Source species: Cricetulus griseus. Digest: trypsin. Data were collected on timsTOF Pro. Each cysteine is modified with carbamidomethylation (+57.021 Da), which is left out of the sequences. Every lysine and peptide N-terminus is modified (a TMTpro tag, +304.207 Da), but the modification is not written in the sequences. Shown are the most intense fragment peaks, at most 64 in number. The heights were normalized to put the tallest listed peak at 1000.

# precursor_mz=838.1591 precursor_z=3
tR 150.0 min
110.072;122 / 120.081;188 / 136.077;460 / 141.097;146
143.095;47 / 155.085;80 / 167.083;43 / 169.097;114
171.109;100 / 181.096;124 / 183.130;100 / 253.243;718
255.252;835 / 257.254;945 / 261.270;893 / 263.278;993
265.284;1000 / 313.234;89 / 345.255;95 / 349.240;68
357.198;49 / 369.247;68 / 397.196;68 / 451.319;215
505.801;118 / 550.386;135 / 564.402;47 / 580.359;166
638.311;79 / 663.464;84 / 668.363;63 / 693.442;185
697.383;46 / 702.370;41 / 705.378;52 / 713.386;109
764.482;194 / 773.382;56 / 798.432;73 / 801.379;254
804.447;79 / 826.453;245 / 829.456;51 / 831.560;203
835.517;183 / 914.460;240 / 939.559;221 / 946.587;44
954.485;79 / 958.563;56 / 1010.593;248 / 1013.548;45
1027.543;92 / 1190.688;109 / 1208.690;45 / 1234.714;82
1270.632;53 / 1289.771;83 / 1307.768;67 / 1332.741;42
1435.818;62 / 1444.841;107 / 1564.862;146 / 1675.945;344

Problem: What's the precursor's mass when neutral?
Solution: A neutral mass of 2511.455 Da follows from (m/z − 1.00728) × 3.

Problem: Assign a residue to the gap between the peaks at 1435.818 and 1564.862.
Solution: Between the peaks lies a gap of 129.044, matching glutamate (E), for which the residue mass is 129.043.

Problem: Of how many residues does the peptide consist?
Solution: 18 residues long.

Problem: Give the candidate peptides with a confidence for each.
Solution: GHVDILAPTVQELAALEK
Estimated confidence: firm, 99%
Also possible: none found

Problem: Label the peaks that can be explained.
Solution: 110.072 (imm(H)), 357.198 (b4²⁺), 451.319 (y1), 505.801 (b7²⁺), 580.359 (y2), 693.442 (y3), 713.386 (b4), 764.482 (y4), 835.517 (y5), 939.559 (b6), 1010.593 (b7), 1190.688 (b9-H2O), 1208.690 (b9), 1307.768 (b10), 1435.818 (b11), 1564.862 (b12)

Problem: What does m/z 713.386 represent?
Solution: The ion observed at m/z 713.386 is b4. It represents the first 4 residues (GHVD), charge 1+.